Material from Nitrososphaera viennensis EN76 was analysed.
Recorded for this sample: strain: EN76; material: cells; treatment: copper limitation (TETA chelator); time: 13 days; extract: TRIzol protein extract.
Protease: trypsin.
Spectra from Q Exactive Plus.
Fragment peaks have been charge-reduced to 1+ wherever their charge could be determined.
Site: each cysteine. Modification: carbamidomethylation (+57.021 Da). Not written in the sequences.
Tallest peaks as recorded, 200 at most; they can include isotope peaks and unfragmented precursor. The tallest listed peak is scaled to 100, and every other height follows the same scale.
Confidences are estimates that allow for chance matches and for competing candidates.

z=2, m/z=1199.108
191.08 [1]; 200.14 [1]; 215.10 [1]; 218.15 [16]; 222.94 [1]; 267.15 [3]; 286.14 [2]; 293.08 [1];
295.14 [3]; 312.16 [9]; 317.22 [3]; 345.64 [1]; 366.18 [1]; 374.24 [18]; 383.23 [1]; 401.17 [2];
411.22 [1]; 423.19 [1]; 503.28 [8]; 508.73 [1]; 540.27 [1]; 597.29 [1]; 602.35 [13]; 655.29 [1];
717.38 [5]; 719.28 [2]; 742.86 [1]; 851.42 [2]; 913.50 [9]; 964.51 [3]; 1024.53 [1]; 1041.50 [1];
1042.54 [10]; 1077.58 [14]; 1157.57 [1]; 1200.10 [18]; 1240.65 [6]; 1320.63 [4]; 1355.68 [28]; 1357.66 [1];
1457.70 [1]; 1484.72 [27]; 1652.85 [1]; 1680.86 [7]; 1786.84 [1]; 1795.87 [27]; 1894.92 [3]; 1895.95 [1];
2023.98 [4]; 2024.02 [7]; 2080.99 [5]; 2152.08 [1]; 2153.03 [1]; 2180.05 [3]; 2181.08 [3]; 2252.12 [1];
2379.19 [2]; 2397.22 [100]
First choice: FFAQSNRLIYDEPVDVEGVAK
Estimated confidence: 99%
Other candidates: none found
Mods: none | Intensity explained: 89% | Backbone bonds with an ion: 14 of 20 | From protein: Proteasome subunit alpha (psmA1, A0A060HMB0) | Observed mass: 2396.201 Da | Residues whose order the peaks leave open: Q4-R7, P13-V14, A20-K21
Annotation:
2397.22	p
1355.68	b11
1484.72	b12
1795.87	b15
374.24	y4
218.15	y2
1077.58	b9
602.35	y6
1042.54	y10
312.16	int(PVD)
913.50	y9
503.28	y5
1680.86	b14
1240.65	b10
717.38	y7
2080.99	b18
1320.63	y12
2023.98	b17
267.15	a2
2180.05	b19
295.14	b2
964.51	b8
1894.92	b16
317.22	y3
401.17	int(DVEG)
851.42	b7
286.14	int(VEG)
2152.08	a19
200.14	y2-H2O
597.29	int(PVDVEG)
1024.53	y10-H2O
1652.85	a14
411.22	int(PVDV)
540.27	int(PVDVE)
1157.57	y11
215.10	int(VD)
742.86	b12 2+
366.18	b3